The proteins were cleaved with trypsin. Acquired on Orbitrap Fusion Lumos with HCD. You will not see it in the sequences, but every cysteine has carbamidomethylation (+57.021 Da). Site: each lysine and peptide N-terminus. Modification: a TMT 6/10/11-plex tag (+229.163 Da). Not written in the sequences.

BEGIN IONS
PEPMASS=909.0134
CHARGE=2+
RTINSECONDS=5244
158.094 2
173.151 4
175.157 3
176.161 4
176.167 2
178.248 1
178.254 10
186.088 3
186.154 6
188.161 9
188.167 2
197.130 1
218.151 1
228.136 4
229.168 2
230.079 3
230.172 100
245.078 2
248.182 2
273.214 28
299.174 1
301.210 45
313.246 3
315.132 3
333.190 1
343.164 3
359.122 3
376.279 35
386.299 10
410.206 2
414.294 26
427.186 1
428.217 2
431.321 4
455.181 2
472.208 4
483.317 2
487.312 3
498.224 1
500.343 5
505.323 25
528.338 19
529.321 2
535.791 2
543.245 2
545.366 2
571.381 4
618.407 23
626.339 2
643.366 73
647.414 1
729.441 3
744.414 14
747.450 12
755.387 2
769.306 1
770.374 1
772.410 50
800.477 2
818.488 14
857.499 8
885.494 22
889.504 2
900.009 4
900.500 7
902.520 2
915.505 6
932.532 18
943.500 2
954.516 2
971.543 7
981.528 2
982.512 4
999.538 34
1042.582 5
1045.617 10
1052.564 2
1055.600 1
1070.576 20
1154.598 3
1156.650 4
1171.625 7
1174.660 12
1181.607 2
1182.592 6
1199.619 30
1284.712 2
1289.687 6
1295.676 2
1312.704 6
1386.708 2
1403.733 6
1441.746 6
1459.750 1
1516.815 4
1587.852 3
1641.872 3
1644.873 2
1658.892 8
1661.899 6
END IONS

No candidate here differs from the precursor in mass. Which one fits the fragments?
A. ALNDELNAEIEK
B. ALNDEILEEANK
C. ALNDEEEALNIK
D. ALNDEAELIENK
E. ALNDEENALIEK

Choice A, ALNDELNAEIEK. b and y ions matched in the spectrum: 22 for A, 14 for B, 12 for C, 12 for D and 16 for E.

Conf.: high
What each peak is: 376.279 y1, 505.323 y2, 618.407 y3, 747.450 y4, 818.488 y5, 932.532 y6, 1045.617 y7, 1174.660 y8, 1289.687 y9, 1403.733 y10, 1516.815 y11, 301.210 b1, 414.294 b2, 528.338 b3, 643.366 b4, 772.410 b5, 885.494 b6, 999.538 b7, 1070.576 b8, 1199.619 b9, 1312.704 b10, 1441.746 b11, 487.312 y2-18, 729.441 y4-18, 800.477 y5-18, 915.505 y6-17, 1156.650 y8-18, 1386.708 y10-17, 626.339 b4-17, 755.387 b5-17, 981.528 b7-18, 982.512 b7-17, 1052.564 b8-18, 1181.607 b9-18, 1182.592 b9-17, 1295.676 b10-17, 273.214 a1, 386.299 a2, 500.343 a3, 744.414 a5, 857.499 a6, 971.543 a7, 1042.582 a8, 1171.625 a9, 1284.712 a10, 900.009 prec-18(2+), 900.500 prec-17(2+), 158.094 int NA-28, 186.088 int NA, 228.136 int LN, 230.079 int ND, 245.078 int DE, 299.174 int LNA, 315.132 int NAE, 343.164 int LND, 359.122 int NDE, 428.217 int ELNA, 472.208 int LNDE, 230.172 tag ion